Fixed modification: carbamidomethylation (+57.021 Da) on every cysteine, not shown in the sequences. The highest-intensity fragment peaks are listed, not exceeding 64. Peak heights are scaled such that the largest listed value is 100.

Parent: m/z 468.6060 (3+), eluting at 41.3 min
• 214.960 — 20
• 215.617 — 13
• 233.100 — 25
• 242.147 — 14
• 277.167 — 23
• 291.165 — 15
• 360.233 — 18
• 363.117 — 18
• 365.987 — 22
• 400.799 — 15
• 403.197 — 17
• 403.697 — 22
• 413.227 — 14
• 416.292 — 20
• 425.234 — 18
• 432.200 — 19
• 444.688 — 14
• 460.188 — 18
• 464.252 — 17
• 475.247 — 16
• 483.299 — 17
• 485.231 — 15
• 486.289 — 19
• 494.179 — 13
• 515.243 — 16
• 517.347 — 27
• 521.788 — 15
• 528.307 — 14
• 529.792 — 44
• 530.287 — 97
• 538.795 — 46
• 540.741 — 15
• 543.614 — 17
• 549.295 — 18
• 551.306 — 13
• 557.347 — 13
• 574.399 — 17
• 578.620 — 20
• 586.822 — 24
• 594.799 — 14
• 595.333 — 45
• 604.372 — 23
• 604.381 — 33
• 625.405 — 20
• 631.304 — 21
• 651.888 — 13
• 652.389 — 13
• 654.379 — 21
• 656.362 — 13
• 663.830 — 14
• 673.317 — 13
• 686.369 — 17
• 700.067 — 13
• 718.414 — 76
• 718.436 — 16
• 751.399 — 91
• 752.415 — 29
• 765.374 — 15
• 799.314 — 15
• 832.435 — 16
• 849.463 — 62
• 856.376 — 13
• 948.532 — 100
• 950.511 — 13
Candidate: TLIQVMNSTIRK
Est. probability: 99%
Explained intensity: 41% | Bonds covered: 9 of 11 | Source protein: Transcription termination factor FttA (fttA, A0ABY6HV29) | Residues: 394-405 | Organism: Candidatus Lokiarchaeum | Residues the ladder does not order: I10-K12
Interpreted peaks:
ion	m/z
y3	416.292
y7++	425.234
y4	517.347
y9-H2O++	529.792
y9-NH3++	530.287
y9++	538.795
y10-NH3++	586.822
y10++	595.333
y5	604.381
y11++	651.888
y11++ M+1	652.389
y6	718.414
y7-NH3	832.435
y7	849.463
y8	948.532

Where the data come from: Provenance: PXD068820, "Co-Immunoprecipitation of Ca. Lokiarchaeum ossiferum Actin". The sample derives from Candidatus Lokiarchaeum ossiferum. Experimental condition: material: formaldehyde-crosslinked cell lysate; treatment: anti-Lokiactin antibody pull-down; extract: immunoprecipitation, on-bead digest. Proteins were cut into peptides with trypsin. Data acquired on timsTOF HT.